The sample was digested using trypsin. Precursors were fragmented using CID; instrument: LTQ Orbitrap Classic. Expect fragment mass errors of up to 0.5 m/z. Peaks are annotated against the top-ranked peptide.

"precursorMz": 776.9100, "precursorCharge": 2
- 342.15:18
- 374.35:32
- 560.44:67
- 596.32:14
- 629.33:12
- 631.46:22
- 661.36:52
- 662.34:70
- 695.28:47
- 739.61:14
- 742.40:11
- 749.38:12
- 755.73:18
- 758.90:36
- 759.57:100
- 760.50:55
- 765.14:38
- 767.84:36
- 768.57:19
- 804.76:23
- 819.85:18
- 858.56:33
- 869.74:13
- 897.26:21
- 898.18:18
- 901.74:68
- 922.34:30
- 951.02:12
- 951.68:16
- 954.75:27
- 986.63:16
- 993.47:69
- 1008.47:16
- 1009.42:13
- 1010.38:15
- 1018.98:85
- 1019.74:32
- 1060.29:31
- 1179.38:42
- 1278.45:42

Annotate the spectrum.
374.35,y3
560.44,y4
596.32,b5
631.46,y5
695.28,b6
767.84,precursor-18^2+
858.56,y7
922.34,b8
993.47,b9
1179.38,b10
1278.45,b11

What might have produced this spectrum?
[-17.0265]-QQLQDVNLAWVQK (99%)

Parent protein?
DUF4890 domain-containing protein (BatF92_02670, A0A679HEQ4), residues 56 to 68; number of other genes with the same peptide: 2.

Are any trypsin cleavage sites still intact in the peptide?
Missed sites: 0.

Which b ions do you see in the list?
b5, b6, b8, b9, b10 and b11.